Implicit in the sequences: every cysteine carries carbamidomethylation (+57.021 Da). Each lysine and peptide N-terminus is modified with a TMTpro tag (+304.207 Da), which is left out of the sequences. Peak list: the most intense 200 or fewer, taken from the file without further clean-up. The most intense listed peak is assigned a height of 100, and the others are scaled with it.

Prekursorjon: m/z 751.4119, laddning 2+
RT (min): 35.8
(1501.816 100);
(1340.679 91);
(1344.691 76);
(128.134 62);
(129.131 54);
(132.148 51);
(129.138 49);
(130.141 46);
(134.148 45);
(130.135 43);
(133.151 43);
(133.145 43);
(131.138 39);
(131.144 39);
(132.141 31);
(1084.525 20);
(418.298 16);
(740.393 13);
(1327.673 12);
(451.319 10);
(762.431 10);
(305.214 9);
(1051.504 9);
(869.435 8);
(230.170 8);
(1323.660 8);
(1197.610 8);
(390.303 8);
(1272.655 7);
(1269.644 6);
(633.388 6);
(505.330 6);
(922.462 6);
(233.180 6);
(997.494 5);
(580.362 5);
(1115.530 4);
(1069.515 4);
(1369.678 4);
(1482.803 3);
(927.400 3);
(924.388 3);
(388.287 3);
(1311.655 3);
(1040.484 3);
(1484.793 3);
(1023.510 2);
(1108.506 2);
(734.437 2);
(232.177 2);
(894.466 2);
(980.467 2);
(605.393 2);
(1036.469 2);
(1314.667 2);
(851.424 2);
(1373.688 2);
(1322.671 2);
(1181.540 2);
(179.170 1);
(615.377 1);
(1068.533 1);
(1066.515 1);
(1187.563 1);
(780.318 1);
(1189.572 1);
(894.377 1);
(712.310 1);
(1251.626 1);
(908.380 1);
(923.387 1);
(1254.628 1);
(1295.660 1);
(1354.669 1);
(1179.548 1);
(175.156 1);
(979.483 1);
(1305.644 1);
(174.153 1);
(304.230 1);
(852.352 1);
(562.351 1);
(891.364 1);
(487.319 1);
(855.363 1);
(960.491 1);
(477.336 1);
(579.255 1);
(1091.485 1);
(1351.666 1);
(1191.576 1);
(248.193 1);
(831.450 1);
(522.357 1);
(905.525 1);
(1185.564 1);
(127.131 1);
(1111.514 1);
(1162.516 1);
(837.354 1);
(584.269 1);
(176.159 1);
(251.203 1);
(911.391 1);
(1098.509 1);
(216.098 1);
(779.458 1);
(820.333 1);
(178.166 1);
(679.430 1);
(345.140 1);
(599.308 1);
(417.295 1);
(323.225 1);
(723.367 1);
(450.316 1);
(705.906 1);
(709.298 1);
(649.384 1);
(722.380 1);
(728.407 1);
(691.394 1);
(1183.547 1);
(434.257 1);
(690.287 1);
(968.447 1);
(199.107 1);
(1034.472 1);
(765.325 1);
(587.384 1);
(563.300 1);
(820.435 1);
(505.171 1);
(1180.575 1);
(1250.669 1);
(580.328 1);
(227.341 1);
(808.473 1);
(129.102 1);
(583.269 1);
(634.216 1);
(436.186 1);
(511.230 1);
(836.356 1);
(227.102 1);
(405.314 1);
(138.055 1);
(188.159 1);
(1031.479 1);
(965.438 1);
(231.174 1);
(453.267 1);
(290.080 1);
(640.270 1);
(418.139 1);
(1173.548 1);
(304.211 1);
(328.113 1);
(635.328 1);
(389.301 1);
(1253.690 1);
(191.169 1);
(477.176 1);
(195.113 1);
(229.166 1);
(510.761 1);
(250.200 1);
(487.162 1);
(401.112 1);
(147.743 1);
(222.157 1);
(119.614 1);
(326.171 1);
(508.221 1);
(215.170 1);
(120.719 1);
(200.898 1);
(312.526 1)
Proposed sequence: LSQECEK
Estimated confidence: near certain
PTMs: only the fixed ones
Precursor mass error: -0.7 ppm
Share of listed intensity explained: 72%
Backbone bonds with an ion: 6 of 6
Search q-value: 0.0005
Source protein: Heat shock 70 kDa protein 4 (Hspa4, O88600)
Position in protein: 266-272
Species: Rattus norvegicus
Measured neutral mass: 1500.809 Da
Stretches of unproven order: none
Marked peaks:
- 451.319: y1
- 580.362: y2
- 740.393: y3
- 869.435: y4
- 997.494: y5
- 1084.525: y6
- 418.298: b1
- 505.330: b2
- 633.388: b3
- 762.431: b4
- 922.462: b5
- 1051.504: b6
- 562.351: y2-H2O
- 722.380: y3-H2O
- 723.367: y3-NH3
- 851.424: y4-H2O
- 979.483: y5-H2O
- 980.467: y5-NH3
- 1066.515: y6-H2O
- 487.319: b2-H2O
- 615.377: b3-H2O
- 1034.472: b6-NH3
- 390.303: a1
- 477.336: a2
- 605.393: a3
- 734.437: a4
- 894.466: a5
- 1023.510: a6
- 1501.816: prec
- 345.140: int. SQE
- 418.139: int. QEC
- 505.171: int. SQEC
- 305.214: intact tag
- 127.131: reporter ion
- 128.134: reporter ion
- 129.131: reporter ion
- 129.138: reporter ion
- 130.135: reporter ion
- 130.141: reporter ion
- 131.138: reporter ion
- 131.144: reporter ion
- 132.141: reporter ion
- 132.148: reporter ion
- 133.145: reporter ion
- 133.151: reporter ion
- 134.148: reporter ion

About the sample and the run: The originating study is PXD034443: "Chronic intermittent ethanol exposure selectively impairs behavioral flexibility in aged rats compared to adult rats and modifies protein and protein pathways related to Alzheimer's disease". The specimen is from Rattus norvegicus. Sample conditions: material: hippocampus; time: aged (70 weeks old at start); tmt mix: ethanol gavage and water gavage rats; fraction: 23. The peptides come from proteins digested with trypsin. The mass spectrometer used for acquisition was Q Exactive HF.